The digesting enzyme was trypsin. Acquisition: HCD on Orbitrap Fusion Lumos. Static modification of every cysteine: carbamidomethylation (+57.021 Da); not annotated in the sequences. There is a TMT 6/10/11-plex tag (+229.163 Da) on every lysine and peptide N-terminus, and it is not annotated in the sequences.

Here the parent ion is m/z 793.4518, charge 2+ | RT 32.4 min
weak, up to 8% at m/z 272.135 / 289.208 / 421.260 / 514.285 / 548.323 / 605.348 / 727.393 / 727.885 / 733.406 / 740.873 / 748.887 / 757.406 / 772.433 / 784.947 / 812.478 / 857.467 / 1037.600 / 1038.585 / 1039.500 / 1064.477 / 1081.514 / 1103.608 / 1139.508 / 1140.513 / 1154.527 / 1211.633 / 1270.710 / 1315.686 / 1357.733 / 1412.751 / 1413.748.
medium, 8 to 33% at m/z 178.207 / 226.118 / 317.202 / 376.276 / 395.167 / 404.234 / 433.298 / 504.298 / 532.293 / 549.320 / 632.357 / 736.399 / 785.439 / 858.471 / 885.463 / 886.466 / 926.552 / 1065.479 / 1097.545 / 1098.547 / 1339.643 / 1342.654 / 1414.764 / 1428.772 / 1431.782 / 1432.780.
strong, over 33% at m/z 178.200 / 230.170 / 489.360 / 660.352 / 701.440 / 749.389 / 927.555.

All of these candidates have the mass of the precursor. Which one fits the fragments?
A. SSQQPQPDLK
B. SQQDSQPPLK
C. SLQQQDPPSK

Answer A: SSQQPQPDLK.

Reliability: near certain, 99%
Assigned peaks: 376.276 y1; 489.360 y2; 701.440 y4; 926.552 y6; 317.202 b1; 404.234 b2; 532.293 b3; 660.352 b4; 757.406 b5; 885.463 b6; 1097.545 b8; 812.478 y5-NH3; 514.285 b3-H2O; 289.208 a1; 504.298 a3; 632.357 a4; 857.467 a6; 230.170 intact tag